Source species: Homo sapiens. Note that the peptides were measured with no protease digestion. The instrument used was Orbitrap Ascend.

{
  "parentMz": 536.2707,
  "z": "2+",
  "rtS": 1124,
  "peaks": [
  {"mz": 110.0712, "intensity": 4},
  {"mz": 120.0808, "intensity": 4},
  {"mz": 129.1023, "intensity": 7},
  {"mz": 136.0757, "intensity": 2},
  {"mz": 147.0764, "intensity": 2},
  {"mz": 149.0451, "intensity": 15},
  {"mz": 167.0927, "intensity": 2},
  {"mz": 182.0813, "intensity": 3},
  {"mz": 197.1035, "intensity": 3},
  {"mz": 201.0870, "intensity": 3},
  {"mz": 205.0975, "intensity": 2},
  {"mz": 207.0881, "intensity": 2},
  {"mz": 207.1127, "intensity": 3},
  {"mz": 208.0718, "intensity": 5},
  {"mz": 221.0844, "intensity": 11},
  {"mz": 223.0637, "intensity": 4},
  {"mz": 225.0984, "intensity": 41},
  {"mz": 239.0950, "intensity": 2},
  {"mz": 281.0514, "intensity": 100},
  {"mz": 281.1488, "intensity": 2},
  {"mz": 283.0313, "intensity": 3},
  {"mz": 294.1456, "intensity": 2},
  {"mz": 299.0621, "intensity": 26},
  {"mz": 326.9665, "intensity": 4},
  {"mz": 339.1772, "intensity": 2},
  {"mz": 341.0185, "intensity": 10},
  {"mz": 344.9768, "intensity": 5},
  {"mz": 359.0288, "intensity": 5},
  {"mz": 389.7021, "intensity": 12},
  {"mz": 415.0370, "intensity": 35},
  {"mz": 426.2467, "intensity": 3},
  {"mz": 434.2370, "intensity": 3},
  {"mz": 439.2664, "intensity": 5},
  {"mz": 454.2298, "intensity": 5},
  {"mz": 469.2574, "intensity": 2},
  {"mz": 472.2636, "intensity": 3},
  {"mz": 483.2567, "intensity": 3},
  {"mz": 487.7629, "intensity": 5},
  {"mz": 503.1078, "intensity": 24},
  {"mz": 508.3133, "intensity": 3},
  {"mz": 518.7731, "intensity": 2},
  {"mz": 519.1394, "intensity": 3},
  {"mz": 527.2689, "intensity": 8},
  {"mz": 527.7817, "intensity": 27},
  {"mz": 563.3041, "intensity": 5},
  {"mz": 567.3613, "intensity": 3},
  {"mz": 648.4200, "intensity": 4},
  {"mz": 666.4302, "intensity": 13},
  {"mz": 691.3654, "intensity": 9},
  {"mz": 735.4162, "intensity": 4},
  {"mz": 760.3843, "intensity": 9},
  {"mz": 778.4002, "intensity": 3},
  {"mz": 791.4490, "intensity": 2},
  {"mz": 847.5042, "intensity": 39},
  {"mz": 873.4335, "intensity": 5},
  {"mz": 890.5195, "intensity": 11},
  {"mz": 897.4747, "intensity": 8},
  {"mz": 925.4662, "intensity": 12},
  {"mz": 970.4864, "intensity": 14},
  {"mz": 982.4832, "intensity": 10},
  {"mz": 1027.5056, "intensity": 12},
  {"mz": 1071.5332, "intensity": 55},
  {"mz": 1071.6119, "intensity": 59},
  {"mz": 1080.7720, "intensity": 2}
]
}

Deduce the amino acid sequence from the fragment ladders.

At charge 2+, a precursor m/z of 536.2707 gives a neutral mass of 1070.527 Da.

y ions in order from the C-terminus, measured from water plus a proton (19.018):
y? 147.0764: +128.0586 = a gap that may be Q, or A + G (this step gives no order)
y? 294.1456: +147.0692 = F
y? 873.4335: +579.2879 = an unread stretch
y? 970.4864: +97.0529 = P
Last y -> MH+ (whole peptide): 101.05 = T

b ladder from the N-terminus, baseline proton = 1.007:
b? 426.2467: +425.2394 = an unread stretch
b? 563.3041: +137.0574 = H
b? 691.3654: +128.0613 = Q
b? 778.4002: +87.0348 = S
b? 925.4662: +147.0660 = F
b? 982.4832: +57.0170 = G
From the end of the b ladder to the whole peptide (MH+, less water): 71.04 = A

From b 426.2467, y 873.4335 and the neutral mass: 227.14 = a gap that may be A + R, or L/I + N, or Q + V (this step gives no order)

Combined: TP<227.14>HQSFGA. These steps give only the mass of each gap.

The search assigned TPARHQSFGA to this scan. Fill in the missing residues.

AR weighs 227.138, for the gap of 227.14.
Whole peptide: calculated 1070.526 Da, measured 1070.527.

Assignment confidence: firm
Fragment assignments: 147.0764 [y2]; 294.1456 [y3]; 873.4335 [y8]; 970.4864 [y9]; 426.2467 [b4]; 563.3041 [b5]; 691.3654 [b6]; 778.4002 [b7]; 389.7021 [b7++]; 925.4662 [b8]; 982.4832 [b9]; 760.3843 [b7-H2O]; 454.2298 [b8-H2O++]; 897.4747 [a8]; 527.2689 [precursor-H2O++]; 1071.5332 [precursor]; 110.0712 [Imm-H]; 120.0808 [Imm-F]